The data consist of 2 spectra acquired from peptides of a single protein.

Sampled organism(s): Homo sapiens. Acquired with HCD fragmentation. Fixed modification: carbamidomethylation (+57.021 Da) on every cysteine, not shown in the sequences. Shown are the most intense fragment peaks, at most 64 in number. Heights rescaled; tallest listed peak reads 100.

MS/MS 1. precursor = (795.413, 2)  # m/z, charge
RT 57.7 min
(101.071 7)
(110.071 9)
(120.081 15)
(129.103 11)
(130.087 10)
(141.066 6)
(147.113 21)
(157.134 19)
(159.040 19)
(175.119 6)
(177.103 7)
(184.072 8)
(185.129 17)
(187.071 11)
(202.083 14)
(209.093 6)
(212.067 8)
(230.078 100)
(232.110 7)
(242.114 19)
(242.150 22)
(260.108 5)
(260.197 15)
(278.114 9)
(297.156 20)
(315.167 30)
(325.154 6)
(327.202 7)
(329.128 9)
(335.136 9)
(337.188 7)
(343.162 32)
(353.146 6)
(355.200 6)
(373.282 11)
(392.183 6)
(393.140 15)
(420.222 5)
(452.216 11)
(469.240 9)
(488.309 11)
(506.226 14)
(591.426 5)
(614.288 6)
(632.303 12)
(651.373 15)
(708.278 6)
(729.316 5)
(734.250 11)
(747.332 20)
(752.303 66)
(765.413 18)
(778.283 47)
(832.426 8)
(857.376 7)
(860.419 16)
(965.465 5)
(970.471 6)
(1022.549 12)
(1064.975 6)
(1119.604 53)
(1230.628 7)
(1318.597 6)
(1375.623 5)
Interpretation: [+43.0058]-DAIQPGSINYDLLK, 99%
Assignments: b2 = 230.08; y10 = 1119.60; b3 = 343.16; a3 = 315.17; int IQ = 242.15; y1 = 147.11; int PGS = 242.11; int AI-CO = 157.13; b1 = 159.04; y6 = 765.41; int AI = 185.13; int NYD = 393.14; y5 = 651.37; y2 = 260.20; int INYD = 506.23; a2 = 202.08; int PGSINY = 632.30; y9 = 1022.55; y1-H2O = 129.10; y4 = 488.31; y3 = 373.28; y1-NH3 = 130.09; int PGSIN = 469.24; int NY = 278.11; b2-H2O = 212.07; imm(Q) = 101.07; y11-NH3 = 1230.63; int YDL = 392.18; b3-H2O = 325.15; int PGSI = 355.20

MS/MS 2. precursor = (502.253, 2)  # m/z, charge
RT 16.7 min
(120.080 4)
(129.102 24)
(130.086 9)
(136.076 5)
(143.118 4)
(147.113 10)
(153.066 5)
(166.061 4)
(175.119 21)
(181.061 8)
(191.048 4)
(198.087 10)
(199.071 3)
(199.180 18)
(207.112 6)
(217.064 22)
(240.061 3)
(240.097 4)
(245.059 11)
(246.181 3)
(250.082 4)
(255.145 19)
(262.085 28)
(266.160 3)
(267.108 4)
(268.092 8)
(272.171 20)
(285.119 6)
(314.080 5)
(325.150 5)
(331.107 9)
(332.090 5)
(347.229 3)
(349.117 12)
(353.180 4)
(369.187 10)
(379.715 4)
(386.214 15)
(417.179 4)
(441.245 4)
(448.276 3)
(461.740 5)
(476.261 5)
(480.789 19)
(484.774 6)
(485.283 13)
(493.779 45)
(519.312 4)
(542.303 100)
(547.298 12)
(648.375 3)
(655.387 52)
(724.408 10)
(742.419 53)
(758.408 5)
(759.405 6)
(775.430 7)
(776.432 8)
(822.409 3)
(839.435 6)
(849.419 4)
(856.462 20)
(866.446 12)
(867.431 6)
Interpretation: M[+15.9949]NSLGVNPR, 99%
Assignments: y5 = 542.30; y7 = 742.42; y6 = 655.39; b2 = 262.09; y1 = 175.12; y8 = 856.46; y2 = 272.17; y2-NH3 = 255.15; y3 = 386.21; y4 = 485.28; b3 = 349.12; b2-NH3 = 245.06; b2-CH4SO = 198.09; y7-H2O = 724.41; y3-NH3 = 369.19; b3-H2O = 331.11; y8-NH3 = 839.44; b3-CH4SO = 285.12; b3-NH3 = 332.09

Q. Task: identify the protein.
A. Plastin-2 (LCP1, P13796).

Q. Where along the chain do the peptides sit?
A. MNSLGVNPR (404-412), DAIQPGSINYDLLK (557-570).

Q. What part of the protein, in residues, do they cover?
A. They account for 23 of the protein's 627 residues (4%).